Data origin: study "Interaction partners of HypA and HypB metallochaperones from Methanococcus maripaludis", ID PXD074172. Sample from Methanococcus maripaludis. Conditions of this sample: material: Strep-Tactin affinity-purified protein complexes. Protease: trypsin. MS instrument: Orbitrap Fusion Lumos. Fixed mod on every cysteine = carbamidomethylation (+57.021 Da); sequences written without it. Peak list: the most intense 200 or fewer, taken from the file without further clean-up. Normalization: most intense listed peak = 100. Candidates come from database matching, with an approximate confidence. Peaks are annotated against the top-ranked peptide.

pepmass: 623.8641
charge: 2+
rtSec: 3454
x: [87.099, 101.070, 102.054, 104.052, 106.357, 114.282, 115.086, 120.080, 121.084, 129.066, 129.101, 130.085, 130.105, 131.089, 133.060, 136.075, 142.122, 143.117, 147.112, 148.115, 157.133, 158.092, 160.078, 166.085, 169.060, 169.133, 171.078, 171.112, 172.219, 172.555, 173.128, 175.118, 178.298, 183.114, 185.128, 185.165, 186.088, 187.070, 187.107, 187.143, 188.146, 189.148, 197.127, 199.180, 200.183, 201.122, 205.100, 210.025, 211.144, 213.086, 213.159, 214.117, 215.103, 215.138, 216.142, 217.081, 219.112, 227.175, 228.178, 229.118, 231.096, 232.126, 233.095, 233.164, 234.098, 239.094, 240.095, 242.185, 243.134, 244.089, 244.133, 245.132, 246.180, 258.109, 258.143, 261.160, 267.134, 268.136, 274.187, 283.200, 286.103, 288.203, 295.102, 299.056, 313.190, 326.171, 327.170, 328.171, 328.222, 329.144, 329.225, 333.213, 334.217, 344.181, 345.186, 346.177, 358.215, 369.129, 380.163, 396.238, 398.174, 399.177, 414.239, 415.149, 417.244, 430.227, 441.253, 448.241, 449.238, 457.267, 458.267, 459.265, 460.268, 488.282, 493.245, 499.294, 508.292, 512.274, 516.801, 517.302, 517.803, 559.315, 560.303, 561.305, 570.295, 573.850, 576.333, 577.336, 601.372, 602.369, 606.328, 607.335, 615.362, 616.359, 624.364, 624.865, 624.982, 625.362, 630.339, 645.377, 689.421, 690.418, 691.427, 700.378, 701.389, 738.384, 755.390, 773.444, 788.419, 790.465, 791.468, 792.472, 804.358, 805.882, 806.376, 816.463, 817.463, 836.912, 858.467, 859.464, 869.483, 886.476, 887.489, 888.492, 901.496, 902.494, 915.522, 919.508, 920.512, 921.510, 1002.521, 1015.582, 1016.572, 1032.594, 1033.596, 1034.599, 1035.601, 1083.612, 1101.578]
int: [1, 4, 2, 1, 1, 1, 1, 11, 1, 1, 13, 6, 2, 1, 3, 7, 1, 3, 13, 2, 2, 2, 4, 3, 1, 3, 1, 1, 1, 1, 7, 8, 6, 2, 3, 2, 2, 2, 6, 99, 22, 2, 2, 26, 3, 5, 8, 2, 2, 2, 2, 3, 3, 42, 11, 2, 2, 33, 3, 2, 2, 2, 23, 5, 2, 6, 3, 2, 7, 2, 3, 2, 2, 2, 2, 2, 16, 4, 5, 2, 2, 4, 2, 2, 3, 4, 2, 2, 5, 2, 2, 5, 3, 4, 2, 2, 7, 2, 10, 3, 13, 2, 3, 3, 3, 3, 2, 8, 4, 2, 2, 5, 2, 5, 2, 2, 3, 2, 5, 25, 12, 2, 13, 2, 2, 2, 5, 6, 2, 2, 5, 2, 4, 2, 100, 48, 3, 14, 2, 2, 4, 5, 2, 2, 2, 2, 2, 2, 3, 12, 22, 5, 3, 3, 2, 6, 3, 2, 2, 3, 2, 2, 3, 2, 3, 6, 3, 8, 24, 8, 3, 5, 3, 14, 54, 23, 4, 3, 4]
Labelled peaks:
y1 +K 147.112
y2 +V 246.180
y3 +S 333.213
y4 +D 448.241
y5 +K 576.333
y6 +L 689.421
y7 +T 790.465
y8 +E 919.508
y9 +L 1032.594
y9^2+ 516.801
b2 +TI 215.138
b3 +L 328.222
b4 +E 457.267
y1-H2O 129.101
y1-NH3 130.085
y4-H2O 430.227
y5-NH3 559.315
y7-NH3 773.444
y8-H2O 901.496
y8-NH3 902.494
y9-NH3^2+ 508.292
b2-H2O 197.127
a2 187.143
p-NH3^2+ 615.362
LET-H2O internal 326.171
LET internal 344.181
Imm-E 102.054
y1-H2O iso1 130.105
y1-NH3 iso1 131.089
y1 iso1 148.115
a2 iso1 188.146
a2 iso2 189.148
b2 iso1 216.142
b3 iso1 329.225
Top candidate: TILETLKDSVK
Estimated confidence: near certain
Precursor error: -3.5 ppm
Explained intensity: 27%
Backbone bonds with an ion: 9 of 10
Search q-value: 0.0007
Residues whose order the peaks leave open: T1-I2